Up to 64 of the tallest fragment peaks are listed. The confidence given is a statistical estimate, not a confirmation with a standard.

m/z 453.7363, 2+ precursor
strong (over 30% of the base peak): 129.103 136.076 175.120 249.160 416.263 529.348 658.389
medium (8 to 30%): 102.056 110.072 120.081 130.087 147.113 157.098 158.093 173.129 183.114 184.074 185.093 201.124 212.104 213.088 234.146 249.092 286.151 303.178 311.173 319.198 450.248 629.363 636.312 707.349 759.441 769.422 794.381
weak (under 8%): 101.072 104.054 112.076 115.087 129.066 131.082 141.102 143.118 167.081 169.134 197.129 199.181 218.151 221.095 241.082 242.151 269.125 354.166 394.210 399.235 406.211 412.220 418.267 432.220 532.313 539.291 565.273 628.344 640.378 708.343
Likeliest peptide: M[+15.9949]TEIIQR (0.90)
Calculated mass: 905.4641 Da
Explained intensity: 31%
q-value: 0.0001
Organism: Neurospora crassa
Observed mass: 905.458 Da
Residues the ladder does not order: none
Peaks accounted for: {"imm Q": 101.07, "imm E": 102.06, "imm M": 104.05, "y1-NH3": 158.09, "y1": 175.12, "b2-CH4SO": 185.09, "a2": 221.10, "b2": 249.09, "y2-NH3": 286.15, "y2": 303.18, "y3-NH3": 399.24, "y3": 416.26, "y4": 529.35, "y5-H2O": 640.38, "y5": 658.39, "y6": 759.44}

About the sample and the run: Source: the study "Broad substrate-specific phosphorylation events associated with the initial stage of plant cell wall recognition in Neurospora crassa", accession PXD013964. Organism: Neurospora crassa. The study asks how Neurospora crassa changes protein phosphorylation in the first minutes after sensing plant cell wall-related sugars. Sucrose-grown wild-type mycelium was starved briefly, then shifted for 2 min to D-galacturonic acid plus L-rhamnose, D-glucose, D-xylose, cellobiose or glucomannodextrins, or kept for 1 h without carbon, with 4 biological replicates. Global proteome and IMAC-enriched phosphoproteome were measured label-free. Sample conditions: strain: FGSC 2489; genotype: wild type; medium: Vogel's salts, pre-grown on 2% sucrose; treatment: D-xylose; dose: 2 mM; time: 2 minute. Proteins were proteolysed with trypsin. Spectra were acquired on Q Exactive.